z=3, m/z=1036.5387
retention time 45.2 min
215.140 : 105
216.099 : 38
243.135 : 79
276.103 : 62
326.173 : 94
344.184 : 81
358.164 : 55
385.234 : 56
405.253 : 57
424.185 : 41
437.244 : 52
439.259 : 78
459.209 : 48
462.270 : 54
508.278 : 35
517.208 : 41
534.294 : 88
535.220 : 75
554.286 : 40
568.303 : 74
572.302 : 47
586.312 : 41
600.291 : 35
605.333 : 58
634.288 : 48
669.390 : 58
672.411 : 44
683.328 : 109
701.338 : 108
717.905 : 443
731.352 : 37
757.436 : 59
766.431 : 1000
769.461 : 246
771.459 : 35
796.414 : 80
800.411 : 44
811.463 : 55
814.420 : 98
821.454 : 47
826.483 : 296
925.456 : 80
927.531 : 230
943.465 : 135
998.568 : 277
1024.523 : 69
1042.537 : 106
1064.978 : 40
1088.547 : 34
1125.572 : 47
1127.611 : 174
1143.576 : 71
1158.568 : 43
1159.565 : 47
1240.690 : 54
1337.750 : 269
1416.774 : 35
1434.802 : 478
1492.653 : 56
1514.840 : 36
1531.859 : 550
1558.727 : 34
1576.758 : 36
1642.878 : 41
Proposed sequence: ELTLEDLEVTGTM(+15.99)QPPPLEATGPPLSSLR
Match confidence: near certain
Calculated monoisotopic mass: 3106.5744 Da | Share of listed intensity explained: 87% | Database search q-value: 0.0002 | Protein: Monocyte differentiation antigen CD14 (CD14, Q9TTT3) | Taxon: Equus caballus | Precursor neutral mass: 3106.594 Da | Residues the ladder does not order: E1-L2, L4-E5, G11-Q14, P24-L25, S26-R29
Matched peaks: 215.140 is a2; 243.135 is b2; 276.103 is internal-M(+15.99)Q; 326.173 is b3-18; 344.184 is b3; 358.164 is internal-LED; 385.234 is y7(2+); 405.253 is internal-PPPL; 437.244 is internal-PPLE; 439.259 is b4-18; 459.209 is internal-TLED; 462.270 is y4; 508.278 is internal-PPLEA; 534.294 is internal-PPPLE; 568.303 is b5-18; 586.312 is b5; 605.333 is internal-PPPLEA; 672.411 is y6; 683.328 is b6-18; 701.338 is b6; 717.905 is y14(2+); 766.431 is y15(2+); 769.461 is y7; 796.414 is b7-18; 814.420 is b7; 821.454 is y16-18(2+); 826.483 is y8; 925.456 is b8-18; 927.531 is y9; 943.465 is b8; 998.568 is y10; 1024.523 is b9-18; 1042.537 is b9; 1125.572 is b10-18; 1127.611 is y11; 1143.576 is b10; 1240.690 is y12; 1337.750 is y13; 1434.802 is y14; 1514.840 is y15-17; 1531.859 is y15; 1558.727 is b14-18; 1576.758 is b14; 1642.878 is y16-17

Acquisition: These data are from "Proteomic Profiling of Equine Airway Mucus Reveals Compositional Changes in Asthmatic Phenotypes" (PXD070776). Sample species: Equus caballus. Sample conditions: material: airway mucus from bronchoalveolar lavage fluid; extract: Alcian Blue precipitated mucus pellet, FASP tryptic digest. The peptides result from digestion with trypsin. MS2 spectra: HCD, acquired on Q Exactive HF.